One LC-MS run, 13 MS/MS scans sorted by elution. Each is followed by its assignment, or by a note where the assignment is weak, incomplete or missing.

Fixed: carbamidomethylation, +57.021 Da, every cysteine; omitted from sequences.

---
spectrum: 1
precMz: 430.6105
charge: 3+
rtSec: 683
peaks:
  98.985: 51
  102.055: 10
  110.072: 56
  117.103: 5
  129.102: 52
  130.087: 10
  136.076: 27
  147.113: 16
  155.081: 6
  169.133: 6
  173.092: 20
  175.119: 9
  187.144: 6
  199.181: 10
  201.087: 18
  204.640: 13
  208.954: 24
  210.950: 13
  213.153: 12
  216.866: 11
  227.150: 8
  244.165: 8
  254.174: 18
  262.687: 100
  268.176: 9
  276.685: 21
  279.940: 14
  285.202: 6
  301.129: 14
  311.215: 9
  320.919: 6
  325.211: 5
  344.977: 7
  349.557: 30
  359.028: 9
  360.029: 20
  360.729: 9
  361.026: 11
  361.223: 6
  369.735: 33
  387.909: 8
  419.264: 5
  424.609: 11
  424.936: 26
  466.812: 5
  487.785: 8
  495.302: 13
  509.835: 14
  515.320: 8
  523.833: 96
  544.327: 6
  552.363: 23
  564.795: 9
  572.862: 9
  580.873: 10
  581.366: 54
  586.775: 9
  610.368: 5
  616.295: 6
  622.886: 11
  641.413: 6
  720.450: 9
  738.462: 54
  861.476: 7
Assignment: no reliable match

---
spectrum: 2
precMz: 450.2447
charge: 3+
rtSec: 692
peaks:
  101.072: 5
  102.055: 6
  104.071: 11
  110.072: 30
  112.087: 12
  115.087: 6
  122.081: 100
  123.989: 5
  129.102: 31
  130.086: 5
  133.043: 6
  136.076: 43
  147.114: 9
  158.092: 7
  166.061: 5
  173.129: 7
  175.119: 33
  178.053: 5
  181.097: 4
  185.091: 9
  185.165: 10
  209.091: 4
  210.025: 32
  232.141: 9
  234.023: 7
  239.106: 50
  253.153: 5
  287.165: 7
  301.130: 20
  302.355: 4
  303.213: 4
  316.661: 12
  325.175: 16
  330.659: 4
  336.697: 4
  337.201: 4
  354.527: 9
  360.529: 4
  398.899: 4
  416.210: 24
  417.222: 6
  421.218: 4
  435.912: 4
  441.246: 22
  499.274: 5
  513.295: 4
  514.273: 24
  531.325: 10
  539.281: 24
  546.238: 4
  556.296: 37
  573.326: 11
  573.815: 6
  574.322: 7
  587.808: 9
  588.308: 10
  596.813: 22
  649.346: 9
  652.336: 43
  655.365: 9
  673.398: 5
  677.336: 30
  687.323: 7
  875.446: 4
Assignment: SR(me2)GQGYVGGQRR, probability 90%
Modified residues: dimethylation on R2; Elemental formula: C55H93N23O17; Bonds covered: 5 of 11
Fragment annotation:
101.072: immonium Q
112.087: immonium R-NH3
136.076: immonium Y
158.092: y1-NH3
175.119: y1
287.165: y5++
330.659: b6-NH3++
336.697: y6++
499.274: y4-NH3
514.273: b5
539.281: y10++
556.296: y5-NH3
573.326: y5
587.808: b11++
588.308: b11++ isotope
649.346: a6
655.365: y6-NH3
677.336: b6
875.446: y8-NH3

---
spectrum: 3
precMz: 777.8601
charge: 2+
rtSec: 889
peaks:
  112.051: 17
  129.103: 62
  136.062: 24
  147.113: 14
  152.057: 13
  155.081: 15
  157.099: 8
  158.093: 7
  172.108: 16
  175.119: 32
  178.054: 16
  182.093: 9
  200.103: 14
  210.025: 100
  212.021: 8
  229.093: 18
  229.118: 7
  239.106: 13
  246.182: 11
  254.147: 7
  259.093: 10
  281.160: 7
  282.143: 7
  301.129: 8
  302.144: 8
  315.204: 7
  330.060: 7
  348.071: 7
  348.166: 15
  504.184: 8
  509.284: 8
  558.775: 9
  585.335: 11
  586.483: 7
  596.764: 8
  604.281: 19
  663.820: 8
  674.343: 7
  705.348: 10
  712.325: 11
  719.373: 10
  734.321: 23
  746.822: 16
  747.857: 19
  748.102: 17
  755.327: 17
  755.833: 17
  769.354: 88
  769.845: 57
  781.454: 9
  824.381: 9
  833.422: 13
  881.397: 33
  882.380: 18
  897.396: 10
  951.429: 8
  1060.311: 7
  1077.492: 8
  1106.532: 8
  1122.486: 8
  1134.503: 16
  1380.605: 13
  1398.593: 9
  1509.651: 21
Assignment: unassigned

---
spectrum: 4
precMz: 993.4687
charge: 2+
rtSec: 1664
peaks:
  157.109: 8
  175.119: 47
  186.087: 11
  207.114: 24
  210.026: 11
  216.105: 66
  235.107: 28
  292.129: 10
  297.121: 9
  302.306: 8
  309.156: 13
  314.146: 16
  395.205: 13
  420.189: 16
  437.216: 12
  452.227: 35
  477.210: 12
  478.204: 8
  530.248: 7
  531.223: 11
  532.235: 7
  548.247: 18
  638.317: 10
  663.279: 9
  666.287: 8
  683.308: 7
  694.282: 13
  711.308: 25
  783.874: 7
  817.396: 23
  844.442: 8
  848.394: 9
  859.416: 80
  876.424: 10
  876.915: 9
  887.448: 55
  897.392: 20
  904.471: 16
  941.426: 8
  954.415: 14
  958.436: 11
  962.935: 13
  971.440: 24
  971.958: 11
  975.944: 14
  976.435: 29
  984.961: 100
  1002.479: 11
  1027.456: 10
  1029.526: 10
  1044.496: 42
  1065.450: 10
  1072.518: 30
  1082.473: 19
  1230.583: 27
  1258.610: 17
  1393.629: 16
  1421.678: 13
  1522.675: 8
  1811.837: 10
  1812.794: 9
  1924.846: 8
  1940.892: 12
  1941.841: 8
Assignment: AYGQQYWGQPGNR(me2)GGYR, probability 85%
Modified residues: dimethylation on R13; Elemental formula: C89H124N28O25; Bonds covered: 11 of 16
Fragment annotation:
157.109: y1-H2O
175.119: y1
186.087: internal-GQ
207.114: a2
235.107: b2
292.129: b3
314.146: internal-GQQ
395.205: y3
420.189: b4
452.227: y4
477.210: internal-YGQQ
531.223: b5-NH3
548.247: b5
638.317: y11++
694.282: b6-NH3
711.308: b6
783.874: y13++
876.424: y15++
887.448: y8-NH3
897.392: b7
904.471: y8
954.415: b8
984.961: prec-NH3++
1065.450: b9-NH3
1072.518: y10-NH3
1082.473: b9
1258.610: y11-NH3
1421.678: y12-NH3
1811.837: b16

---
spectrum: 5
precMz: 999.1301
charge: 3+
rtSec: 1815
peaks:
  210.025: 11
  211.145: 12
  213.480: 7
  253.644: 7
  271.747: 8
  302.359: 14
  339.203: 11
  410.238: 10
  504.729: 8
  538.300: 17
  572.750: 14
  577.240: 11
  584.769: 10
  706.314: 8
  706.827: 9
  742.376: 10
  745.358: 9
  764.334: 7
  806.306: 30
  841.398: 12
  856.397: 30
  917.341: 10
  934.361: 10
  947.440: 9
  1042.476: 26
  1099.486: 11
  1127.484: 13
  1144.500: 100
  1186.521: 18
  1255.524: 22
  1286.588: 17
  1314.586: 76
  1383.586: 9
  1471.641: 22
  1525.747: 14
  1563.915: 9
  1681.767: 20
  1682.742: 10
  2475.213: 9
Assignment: RQTNNQNWGSQPIAQQPLQGGDHSGNY, probability 90%
Modified residues: none; Elemental formula: C125H187N43O44; Bonds covered: 11 of 26; Specificity: one end was not made by the enzyme
Fragment annotation:
211.145: internal-PI
339.203: internal-QPI
410.238: internal-QPIA
572.750: y11++
577.240: y5
584.769: b10-H2O++
706.314: b12++
806.306: y8
841.398: y16++
856.397: b7
917.341: y9-NH3
934.361: y9
1042.476: b8
1099.486: b9
1127.484: y11-NH3
1144.500: y11
1186.521: b10
1255.524: y12-NH3
1286.588: a11
1314.586: b11
1383.586: y13-NH3
1471.641: y14
1681.767: y16

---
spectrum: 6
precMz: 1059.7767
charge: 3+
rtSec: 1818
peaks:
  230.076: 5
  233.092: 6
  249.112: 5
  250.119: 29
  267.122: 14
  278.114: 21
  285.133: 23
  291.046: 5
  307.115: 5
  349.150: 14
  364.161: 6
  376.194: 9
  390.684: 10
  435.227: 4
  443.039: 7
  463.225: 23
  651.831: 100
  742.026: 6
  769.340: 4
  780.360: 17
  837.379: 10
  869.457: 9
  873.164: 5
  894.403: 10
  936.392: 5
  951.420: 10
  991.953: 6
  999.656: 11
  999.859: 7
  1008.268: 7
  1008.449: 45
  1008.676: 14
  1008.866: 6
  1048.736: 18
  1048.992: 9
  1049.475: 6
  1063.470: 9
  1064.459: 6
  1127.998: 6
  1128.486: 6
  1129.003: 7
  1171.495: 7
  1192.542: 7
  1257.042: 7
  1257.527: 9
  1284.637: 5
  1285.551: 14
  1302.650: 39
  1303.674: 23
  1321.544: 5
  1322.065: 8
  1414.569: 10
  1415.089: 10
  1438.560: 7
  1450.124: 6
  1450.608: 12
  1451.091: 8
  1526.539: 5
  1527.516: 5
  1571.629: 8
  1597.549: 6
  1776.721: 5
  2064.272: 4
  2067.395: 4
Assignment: no reliable match

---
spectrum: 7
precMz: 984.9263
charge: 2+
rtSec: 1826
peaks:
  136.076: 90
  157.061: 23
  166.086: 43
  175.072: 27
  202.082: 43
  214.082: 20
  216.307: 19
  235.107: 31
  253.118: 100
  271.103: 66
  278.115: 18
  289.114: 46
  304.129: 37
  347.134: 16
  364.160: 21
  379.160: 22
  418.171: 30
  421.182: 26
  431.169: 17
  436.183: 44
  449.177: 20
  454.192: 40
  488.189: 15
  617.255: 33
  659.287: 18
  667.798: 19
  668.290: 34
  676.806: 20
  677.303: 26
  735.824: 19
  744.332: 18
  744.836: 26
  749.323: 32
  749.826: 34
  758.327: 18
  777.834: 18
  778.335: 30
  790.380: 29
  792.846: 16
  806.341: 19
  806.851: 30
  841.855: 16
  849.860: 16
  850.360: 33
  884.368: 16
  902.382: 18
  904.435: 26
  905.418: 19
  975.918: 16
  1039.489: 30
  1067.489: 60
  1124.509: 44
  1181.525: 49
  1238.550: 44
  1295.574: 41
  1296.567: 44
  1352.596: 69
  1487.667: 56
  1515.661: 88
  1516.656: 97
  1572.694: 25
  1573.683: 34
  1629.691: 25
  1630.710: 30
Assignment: SNSGPYR(me2)GGYGGGGGYGGSSF, probability 85%
Modified residues: dimethylation on R7; Elemental formula: C85H117N25O30; Bonds covered: 15 of 20
Fragment annotation:
136.076: immonium Y
157.061: internal-SS-H2O
166.086: y1
175.072: internal-SS
202.082: b2
235.107: y2-H2O
253.118: y2
271.103: b3-H2O
278.115: internal-GGY
289.114: b3
379.160: y4-H2O
436.183: y5-H2O
454.192: y5
617.255: y6
667.798: b15-H2O++
668.290: b15-NH3++
676.806: b15++
677.303: b15++ isotope
749.323: b16-H2O++
749.826: b16-NH3++
758.327: b16++
777.834: b17-H2O++
778.335: b17-NH3++
790.380: b7
806.341: b18-H2O++
806.851: b18-NH3++
849.860: b19-H2O++
850.360: b19-NH3++
904.435: b9
975.918: prec-H2O++
1039.489: a10
1067.489: b10
1124.509: b11
1181.525: b12
1238.550: b13
1295.574: b14
1296.567: b14 isotope
1352.596: b15
1487.667: a16
1515.661: b16
1516.656: b16 isotope
1572.694: b17
1629.691: b18

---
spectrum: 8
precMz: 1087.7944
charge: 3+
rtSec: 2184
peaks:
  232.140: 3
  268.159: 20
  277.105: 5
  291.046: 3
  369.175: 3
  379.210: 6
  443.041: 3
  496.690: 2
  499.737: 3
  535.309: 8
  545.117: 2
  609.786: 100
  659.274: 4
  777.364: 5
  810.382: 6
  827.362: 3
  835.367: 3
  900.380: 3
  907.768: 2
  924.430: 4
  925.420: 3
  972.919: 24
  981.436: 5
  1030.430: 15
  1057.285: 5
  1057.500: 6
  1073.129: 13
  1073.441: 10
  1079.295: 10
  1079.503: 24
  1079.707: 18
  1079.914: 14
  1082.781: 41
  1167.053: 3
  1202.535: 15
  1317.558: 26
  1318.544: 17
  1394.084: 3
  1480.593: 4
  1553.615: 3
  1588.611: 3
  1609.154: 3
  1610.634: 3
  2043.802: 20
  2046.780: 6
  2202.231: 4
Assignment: R(me2)GAYGGGYGGYDDYNGYNDGYGFGSDRFGR, probability 35%
Fragment annotation:
232.140: y2
268.159: y4++
379.210: y3
499.737: y9++
535.309: y4
609.786: y11++
659.274: b13++
777.364: y7-NH3
810.382: b8
924.430: b10
972.919: y17++
981.436: y9-NH3
1030.430: y18++
1202.535: b12
1317.558: b13
1480.593: b14
2043.802: b19

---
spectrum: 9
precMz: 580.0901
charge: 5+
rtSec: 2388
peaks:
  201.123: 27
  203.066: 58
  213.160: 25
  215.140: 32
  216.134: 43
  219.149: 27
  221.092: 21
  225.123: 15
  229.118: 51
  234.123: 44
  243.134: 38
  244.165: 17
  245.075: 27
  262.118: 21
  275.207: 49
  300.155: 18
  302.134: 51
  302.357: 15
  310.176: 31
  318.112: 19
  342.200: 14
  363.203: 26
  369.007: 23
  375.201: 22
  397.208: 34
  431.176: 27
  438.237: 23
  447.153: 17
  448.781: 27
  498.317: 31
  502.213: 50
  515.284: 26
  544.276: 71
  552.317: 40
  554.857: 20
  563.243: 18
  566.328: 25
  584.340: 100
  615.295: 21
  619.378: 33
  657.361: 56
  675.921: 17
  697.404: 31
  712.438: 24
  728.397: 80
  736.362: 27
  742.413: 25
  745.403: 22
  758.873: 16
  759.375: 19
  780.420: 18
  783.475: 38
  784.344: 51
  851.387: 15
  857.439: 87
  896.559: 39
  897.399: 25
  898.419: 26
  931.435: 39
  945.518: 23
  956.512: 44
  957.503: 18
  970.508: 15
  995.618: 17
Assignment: AMDEMN(-nh3)GKEIEGEEIEIVLAKPPDKK, probability 35%
Fragment annotation:
275.207: y2
300.155: internal-IEG
318.112: b3
342.200: internal-EIV
438.237: internal-KPPD
447.153: b4
448.781: y8++
498.317: y9++
554.857: y10++
566.328: y5-H2O
584.340: y5
619.378: y11++
675.921: y12++
712.438: y6
783.475: y7
896.559: y8
995.618: y9

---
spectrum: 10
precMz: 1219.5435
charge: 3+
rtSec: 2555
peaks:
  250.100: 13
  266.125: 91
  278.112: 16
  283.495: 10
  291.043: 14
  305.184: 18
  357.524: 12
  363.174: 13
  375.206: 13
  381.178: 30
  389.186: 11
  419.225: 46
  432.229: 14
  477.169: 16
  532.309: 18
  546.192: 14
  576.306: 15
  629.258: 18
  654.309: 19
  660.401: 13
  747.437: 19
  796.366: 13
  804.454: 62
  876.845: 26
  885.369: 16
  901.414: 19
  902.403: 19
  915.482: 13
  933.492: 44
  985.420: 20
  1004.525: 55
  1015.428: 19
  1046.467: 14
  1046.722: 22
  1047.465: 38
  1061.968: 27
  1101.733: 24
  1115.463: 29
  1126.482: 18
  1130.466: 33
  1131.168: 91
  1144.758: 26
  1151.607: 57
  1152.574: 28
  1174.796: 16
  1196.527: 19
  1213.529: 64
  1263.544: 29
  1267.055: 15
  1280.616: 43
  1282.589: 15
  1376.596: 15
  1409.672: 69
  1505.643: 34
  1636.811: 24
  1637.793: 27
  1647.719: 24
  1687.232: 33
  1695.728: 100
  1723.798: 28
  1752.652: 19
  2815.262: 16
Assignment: QHPPADSSVTMEDMNEYSNIEEFAEGSKINASK at M+1, probability 90%
Modified residues: none; Elemental formula: C153H235N41O59S2; Bonds covered: 15 of 32
Fragment annotation:
266.125: b2
305.184: y3
363.174: b3
381.178: internal-PPAD
419.225: y4
532.309: y5
576.306: y11++
629.258: b6-NH3
660.401: y6
747.437: y7
804.454: y8
876.845: b16-NH3++
885.369: b16++
901.414: b9-H2O
902.403: b9-NH3
915.482: y9-H2O
933.492: y9
1004.525: y10
1115.463: b20-NH3++
1151.607: y11
1213.529: prec-NH3+++
1263.544: b12-NH3
1409.672: y13
1505.643: y27++
1636.811: y15
1687.232: y31-NH3++
1695.728: y31++
1752.652: b16-NH3

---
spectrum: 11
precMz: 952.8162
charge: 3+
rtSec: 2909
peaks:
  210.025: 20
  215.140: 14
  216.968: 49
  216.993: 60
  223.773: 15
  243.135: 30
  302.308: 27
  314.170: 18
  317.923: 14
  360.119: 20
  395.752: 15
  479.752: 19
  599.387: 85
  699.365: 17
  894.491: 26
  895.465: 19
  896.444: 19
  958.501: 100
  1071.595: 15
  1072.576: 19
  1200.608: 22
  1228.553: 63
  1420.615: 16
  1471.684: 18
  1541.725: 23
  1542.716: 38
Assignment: IREYFGEFGEIEAIELPM(ox)DPKLNK at M+2, probability 85%
Modified residues: oxidation on M18; Elemental formula: C130H200N30O40S; Bonds covered: 6 of 23
Fragment annotation:
215.140: internal-EI-CO
243.135: internal-EI
314.170: internal-IEA
360.119: internal-PM(ox)D
479.752: y8++
599.387: y5
958.501: y8
1071.595: y9
1200.608: y10
1228.553: b10
1541.725: b13
1542.716: b13 isotope

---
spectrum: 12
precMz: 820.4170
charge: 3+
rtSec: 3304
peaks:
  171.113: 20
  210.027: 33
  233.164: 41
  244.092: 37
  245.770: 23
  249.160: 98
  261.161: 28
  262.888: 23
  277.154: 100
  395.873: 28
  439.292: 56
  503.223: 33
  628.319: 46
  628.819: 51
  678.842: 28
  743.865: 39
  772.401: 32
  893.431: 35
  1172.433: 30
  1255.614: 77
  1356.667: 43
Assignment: LYIGNLNESVTPADLEKVFAEH, probability 60%
Fragment annotation:
171.113: internal-IG
244.092: internal-NE
249.160: a2
277.154: b2
503.223: y4
628.319: y11++
628.819: y11++ isotope
678.842: y12++
893.431: y16++
1255.614: y11
1356.667: y12

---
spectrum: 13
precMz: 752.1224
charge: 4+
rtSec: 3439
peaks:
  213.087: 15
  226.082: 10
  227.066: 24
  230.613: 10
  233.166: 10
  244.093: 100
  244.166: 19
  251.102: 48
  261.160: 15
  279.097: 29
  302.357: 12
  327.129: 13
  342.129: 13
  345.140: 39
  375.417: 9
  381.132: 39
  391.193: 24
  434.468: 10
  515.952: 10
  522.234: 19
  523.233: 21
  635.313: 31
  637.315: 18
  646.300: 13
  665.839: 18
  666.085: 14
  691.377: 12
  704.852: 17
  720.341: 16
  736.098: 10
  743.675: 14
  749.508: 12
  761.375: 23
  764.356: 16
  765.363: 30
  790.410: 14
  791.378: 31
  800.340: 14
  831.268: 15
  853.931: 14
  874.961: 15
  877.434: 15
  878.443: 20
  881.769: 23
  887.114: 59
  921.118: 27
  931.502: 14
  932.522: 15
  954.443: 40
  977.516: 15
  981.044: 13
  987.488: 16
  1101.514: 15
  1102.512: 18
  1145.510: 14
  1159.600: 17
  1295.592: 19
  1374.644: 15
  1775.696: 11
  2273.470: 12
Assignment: DQTPDENDQVIVKIIGHFYASQMAQR at M+2, probability 98%
Modified residues: none; Elemental formula: C130H203N37O43S; Bonds covered: 14 of 25
Fragment annotation:
226.082: b2-H2O
227.066: b2-NH3
244.093: b2
327.129: b3-H2O
342.129: internal-PDE
345.140: b3
704.852: y12++
720.341: y6
761.375: y13++
791.378: y7
874.961: y15++
877.434: b23+++
887.114: y23+++
931.502: y16++
954.443: y8
981.044: y17++
1101.514: y9
1102.512: y9 isotope
1159.600: y20++
1295.592: y11

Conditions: Biological source: Homo sapiens. Peptides were generated by digestion with trypsin.